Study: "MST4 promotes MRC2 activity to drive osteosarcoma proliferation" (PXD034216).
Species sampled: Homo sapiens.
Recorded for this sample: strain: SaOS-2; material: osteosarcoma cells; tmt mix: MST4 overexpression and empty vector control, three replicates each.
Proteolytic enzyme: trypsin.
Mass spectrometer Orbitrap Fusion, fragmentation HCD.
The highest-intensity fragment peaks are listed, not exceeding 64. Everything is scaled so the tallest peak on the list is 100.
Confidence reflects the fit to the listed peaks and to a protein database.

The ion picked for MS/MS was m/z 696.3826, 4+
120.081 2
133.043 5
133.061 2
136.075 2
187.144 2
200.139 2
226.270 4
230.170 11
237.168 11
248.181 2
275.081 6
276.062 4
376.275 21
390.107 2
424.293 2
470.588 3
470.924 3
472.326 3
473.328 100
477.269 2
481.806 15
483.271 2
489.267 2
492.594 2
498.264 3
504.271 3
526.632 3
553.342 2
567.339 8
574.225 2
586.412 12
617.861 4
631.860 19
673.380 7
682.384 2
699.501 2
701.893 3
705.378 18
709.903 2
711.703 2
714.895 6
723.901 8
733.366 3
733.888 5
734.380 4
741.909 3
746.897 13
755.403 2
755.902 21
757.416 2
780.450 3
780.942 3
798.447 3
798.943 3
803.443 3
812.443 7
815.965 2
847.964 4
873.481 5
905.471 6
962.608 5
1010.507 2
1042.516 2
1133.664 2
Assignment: [TMT6plex]-K[TMT6plex]FLDGNEM[Oxidation]TLADC[Carbamidomethyl]NLLPK[TMT6plex] (0.99)
Modifications: a TMT 6/10/11-plex tag on the N-terminus, a TMT 6/10/11-plex tag on K1, oxidation on M8, carbamidomethylation on C13 and a TMT 6/10/11-plex tag on K18 | Formula: C114[13C]12H207N26[15N]3O36S2 | Precursor error: -0.0 ppm | Intensity explained: 72% | Backbone bonds with an ion: 13 of 17 | From protein: Chloride intracellular channel protein 4 (CLIC4, Q9Y696) | Observed mass: 2781.501 Da
Fragment ions:
120.081 2 imm(F)
133.043 5 imm(C(cam))
133.061 2 ?
136.075 2 ?
187.144 2 ?
200.139 2 ?
226.270 4 ?
230.170 11 cleaved tag
237.168 11 y2^2
248.181 2 ?
275.081 6 internal C[Carbamidomethyl]N
276.062 4 internal DC[Carbamidomethyl]
376.275 21 y1
390.107 2 internal DC[Carbamidomethyl]N
424.293 2 b3^2
470.588 3 ?
470.924 3 ?
472.326 3 ?
473.328 100 y2
477.269 2 ?
481.806 15 b4^2
483.271 2 ?
489.267 2 ?
492.594 2 ?
498.264 3 ?
504.271 3 ?
526.632 3 ?
553.342 2 ?
567.339 8 b6^2
574.225 2 ?
586.412 12 y3
617.861 4 ?
631.860 19 b7^2
673.380 7 ?
682.384 2 ?
699.501 2 y4
701.893 3 ?
705.378 18 b8^2
709.903 2 ?
711.703 2 ?
714.895 6 ?
723.901 8 ?
733.366 3 ?
733.888 5 ?
734.380 4 ?
741.909 3 ?
746.897 13 b9-18^2
755.403 2 ?
755.902 21 b9^2
757.416 2 ?
780.450 3 ?
780.942 3 ?
798.447 3 ?
798.943 3 ?
803.443 3 b10-18^2
812.443 7 b10^2
815.965 2 ?
847.964 4 b11^2
873.481 5 ?
905.471 6 b12^2
962.608 5 b4
1010.507 2 ?
1042.516 2 b14^2
1133.664 2 b6